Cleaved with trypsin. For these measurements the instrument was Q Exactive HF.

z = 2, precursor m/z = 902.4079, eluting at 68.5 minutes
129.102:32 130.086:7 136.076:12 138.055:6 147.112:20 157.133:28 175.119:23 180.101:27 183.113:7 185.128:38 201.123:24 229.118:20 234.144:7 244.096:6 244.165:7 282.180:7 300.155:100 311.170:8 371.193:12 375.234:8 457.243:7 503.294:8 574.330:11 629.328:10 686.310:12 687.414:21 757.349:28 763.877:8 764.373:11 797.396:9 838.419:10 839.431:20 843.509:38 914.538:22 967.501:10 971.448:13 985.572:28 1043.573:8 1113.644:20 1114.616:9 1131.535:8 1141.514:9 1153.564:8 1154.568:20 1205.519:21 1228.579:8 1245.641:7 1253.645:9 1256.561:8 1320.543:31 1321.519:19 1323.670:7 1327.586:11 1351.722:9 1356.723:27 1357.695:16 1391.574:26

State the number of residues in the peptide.
The peptide is 16 residues long.

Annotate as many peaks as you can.
147.112 is y1+, 457.243 is y3+, 686.310 is y5+, 757.349 is y6+, 971.448 is y8+, 1205.519 is y10+, 1320.543 is y11+, 1391.574 is y12+, 185.128 is b2+, 300.155 is b3+, 129.102 is y1-H2O+, 130.086 is y1-NH3+, 1141.514 is y10-CH4SO+, 157.133 is a2+, 371.193 is int ADLA, 136.076 is Y immonium

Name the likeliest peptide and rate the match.
IADLADSM(+15.99)DVANDFYK
Confidence: very strong

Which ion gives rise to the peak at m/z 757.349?
m/z: 757.349 | Ion: y6+ | Description: the last 6 residues (ANDFYK), charge 1+

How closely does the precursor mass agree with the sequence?
m/z (calc) = 902.4089; error = -1.1 ppm.

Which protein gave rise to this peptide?
Hsp70 binding protein (100122338, A0A7M7IUG2), residues 142 to 157.